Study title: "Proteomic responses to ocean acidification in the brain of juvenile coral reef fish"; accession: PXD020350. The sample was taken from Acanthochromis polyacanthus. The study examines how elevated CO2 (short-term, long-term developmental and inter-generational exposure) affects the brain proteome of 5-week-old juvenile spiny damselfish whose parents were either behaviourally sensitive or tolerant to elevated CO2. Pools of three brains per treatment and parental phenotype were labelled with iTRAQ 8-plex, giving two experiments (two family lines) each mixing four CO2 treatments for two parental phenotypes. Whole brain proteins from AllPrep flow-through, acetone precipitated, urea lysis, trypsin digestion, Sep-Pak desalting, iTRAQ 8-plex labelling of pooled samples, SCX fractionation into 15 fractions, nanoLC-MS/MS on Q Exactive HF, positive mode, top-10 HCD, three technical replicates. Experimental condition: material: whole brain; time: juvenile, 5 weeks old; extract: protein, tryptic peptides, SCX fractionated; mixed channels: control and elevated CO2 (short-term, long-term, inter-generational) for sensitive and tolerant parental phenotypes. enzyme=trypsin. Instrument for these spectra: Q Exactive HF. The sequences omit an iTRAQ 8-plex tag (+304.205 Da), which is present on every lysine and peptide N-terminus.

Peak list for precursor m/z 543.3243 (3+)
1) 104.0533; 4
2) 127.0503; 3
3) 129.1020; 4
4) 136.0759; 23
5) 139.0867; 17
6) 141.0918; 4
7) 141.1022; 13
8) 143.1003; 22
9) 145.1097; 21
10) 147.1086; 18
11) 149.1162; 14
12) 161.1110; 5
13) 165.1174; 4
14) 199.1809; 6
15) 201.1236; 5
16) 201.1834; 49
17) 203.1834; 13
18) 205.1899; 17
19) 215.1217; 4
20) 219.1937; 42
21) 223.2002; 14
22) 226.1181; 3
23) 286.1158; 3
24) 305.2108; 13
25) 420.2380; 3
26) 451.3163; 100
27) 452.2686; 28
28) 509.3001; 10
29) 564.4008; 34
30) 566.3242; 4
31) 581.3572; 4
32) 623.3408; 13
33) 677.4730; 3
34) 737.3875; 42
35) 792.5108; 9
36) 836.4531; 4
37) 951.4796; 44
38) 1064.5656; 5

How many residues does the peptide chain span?
Residue count: 10.

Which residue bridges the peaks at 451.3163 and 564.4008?
With a residue mass of 113.0841, leucine or isoleucine (L/I) matches the gap of 113.0845.

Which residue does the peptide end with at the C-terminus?
The residue is lysine (K).

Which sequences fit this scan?
FGGGNVDLLK
ID confidence: 0.99

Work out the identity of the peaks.
451.3163 y1, 564.4008 y2, 792.5108 y4, 509.3001 b2, 566.3242 b3, 623.3408 b4, 737.3875 b5, 836.4531 b6, 951.4796 b7, 1064.5656 b8, 286.1158 GGGN internal, 305.2108 whole tag

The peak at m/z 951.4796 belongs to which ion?
The identity of the m/z 951.4796 peak is b7: the first 7 residues (FGGGNVD), charge 1+.